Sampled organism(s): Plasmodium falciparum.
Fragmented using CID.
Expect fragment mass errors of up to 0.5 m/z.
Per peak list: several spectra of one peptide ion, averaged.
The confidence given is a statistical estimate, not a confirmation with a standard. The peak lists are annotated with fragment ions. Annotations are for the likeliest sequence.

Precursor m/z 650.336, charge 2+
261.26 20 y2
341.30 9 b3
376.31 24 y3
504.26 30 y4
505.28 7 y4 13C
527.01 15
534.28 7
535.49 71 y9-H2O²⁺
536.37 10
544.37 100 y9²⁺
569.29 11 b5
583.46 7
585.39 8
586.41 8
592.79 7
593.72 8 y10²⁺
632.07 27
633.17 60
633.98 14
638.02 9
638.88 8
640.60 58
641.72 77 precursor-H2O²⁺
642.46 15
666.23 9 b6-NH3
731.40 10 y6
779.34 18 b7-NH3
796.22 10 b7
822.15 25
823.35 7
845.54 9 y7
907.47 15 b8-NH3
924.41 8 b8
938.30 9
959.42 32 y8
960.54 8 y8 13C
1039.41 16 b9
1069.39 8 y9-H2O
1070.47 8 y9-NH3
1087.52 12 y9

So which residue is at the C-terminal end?
Lysine (K).

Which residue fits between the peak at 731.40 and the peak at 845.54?
The spacing of 114.14 matches asparagine (N), whose residue mass is 114.04.

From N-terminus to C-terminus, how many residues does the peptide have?
11 residues long.

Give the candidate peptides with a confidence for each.
* LVQNNNLQDNK (prob. 99%)

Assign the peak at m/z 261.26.
The identity of the m/z 261.26 peak is y2: the last 2 residues (NK), charge 1+.

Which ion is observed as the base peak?
The ion y9²⁺ accounts for m/z 544.37: the last 9 residues (QNNNLQDNK), charge 2+.